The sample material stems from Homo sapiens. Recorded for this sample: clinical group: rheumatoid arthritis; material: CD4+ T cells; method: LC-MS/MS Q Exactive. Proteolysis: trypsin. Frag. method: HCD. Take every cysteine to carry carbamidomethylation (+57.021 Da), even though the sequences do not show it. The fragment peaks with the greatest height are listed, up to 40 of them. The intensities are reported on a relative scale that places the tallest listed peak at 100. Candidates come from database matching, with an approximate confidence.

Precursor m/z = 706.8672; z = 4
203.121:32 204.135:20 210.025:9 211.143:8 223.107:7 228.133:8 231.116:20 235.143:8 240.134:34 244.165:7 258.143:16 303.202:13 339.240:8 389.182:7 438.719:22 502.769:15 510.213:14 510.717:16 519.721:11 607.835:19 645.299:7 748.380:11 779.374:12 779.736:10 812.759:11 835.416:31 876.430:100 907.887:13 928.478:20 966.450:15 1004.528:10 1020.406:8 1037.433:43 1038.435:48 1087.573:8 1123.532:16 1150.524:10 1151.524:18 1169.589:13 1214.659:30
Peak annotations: 203.121 -> int. VM-28, 211.143 -> int. PI, 231.116 -> int. VM, 240.134 -> b3-18, 258.143 -> b3, 339.240 -> int. PIK, 389.182 -> b4, 438.719 -> y8^2+, 502.769 -> y9^2+, 607.835 -> y11^2+, 779.374 -> y7, 779.736 -> y20^3+, 812.759 -> y21^3+, 876.430 -> y8, 1004.528 -> y9, 1087.573 -> y19^2+, 1214.659 -> y11
ID: ASVMVYDDTSKKWVPIKPGQQGFSR
Confidence in the match: 90%
Next best: none close
Monoisotopic mass: 2823.4378 Da
Precursor error: +0.7 ppm
Taxon: Homo sapiens
Probably co-isolated: QFRTEMEDLMSSKDDVGK, 3+, precursor 705.99. Ions: 204.135 -> y2, 303.202 -> y3, 748.380 -> y7, 835.416 -> y8, 966.450 -> y9, 1037.433 -> b8, 1150.524 -> b9